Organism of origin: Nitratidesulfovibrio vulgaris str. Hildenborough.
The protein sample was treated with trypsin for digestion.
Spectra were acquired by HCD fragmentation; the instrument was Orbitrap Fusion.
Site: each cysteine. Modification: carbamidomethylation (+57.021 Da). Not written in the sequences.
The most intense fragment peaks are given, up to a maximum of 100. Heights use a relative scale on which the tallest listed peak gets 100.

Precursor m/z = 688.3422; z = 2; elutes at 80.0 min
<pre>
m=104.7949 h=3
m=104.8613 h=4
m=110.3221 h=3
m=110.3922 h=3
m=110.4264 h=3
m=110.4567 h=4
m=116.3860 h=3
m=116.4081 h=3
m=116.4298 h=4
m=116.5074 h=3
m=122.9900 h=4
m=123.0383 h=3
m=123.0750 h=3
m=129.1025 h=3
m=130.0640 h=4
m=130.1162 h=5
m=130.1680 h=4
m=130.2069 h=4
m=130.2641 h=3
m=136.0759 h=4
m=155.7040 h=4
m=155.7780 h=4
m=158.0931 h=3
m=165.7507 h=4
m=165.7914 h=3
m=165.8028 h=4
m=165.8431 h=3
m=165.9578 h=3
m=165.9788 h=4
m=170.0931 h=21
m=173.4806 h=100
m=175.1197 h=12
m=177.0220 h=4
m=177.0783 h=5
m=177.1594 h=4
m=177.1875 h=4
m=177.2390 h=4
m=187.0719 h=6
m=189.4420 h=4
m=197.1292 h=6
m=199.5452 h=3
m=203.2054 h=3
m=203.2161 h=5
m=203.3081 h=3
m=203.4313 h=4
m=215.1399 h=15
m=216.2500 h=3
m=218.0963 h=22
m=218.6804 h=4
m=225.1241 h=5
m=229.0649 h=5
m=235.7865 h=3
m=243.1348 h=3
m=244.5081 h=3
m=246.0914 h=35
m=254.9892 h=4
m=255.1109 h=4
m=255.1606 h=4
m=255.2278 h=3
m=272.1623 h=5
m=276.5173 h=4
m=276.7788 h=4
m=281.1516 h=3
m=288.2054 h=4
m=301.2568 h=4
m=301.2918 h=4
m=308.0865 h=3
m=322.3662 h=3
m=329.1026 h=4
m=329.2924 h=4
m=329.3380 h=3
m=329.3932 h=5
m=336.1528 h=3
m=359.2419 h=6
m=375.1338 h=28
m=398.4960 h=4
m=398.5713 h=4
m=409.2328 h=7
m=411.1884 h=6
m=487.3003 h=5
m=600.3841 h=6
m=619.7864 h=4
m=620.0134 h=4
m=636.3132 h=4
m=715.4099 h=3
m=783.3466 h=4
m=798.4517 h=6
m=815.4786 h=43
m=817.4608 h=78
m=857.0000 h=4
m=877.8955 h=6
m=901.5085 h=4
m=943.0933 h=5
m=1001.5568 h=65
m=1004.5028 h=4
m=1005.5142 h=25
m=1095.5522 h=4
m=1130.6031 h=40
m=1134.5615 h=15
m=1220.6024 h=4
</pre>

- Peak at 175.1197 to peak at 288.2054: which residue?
  They sit 113.0857 apart, and that matches leucine or isoleucine (L/I) (residue mass 113.0841).

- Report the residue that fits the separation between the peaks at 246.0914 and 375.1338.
  The observed gap, 129.0424, agrees with the residue mass of glutamate (E), 129.0426.

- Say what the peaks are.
  175.12 (y1+), 288.21 (y2+), 359.24 (y3+), 487.30 (y4+), 600.38 (y5+), 815.48 (y7+), 1001.56 (y8+), 1130.60 (y9+), 246.09 (b2+), 375.13 (b3+), 158.09 (y1-NH3+), 798.45 (y7-NH3+), 229.06 (b2-NH3+), 218.10 (a2+)

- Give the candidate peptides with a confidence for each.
  * NMEWQSLQALR [99%]